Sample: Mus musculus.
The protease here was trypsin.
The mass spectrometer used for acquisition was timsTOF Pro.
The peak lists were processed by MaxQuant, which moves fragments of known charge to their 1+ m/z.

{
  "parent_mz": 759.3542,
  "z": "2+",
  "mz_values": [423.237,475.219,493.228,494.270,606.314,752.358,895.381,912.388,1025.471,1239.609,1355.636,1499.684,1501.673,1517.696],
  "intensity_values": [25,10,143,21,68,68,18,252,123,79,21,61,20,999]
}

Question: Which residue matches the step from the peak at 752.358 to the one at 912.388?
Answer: The observed gap, 160.030, agrees with the residue mass of cysteine (C) with carbamidomethylation, 160.031.

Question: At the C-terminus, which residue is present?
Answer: Arginine, symbol R.

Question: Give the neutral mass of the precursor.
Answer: Neutral mass = 2 × (m/z − 1.00728) = 1516.694 Da.

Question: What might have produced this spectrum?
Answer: YDK[+86.0368]IC[+57.0215]EEAFTR
Match confidence: 90%

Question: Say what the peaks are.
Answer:
| m/z | ion |
|---|---|
| 423.237 | y3 |
| 494.270 | y4 |
| 752.358 | y6 |
| 912.388 | y7 |
| 1025.471 | y8 |
| 1239.609 | y9 |
| 493.228 | b3 |
| 606.314 | b4 |
| 895.381 | b6 |
| 475.219 | b3-H2O |
| 1517.696 | precursor |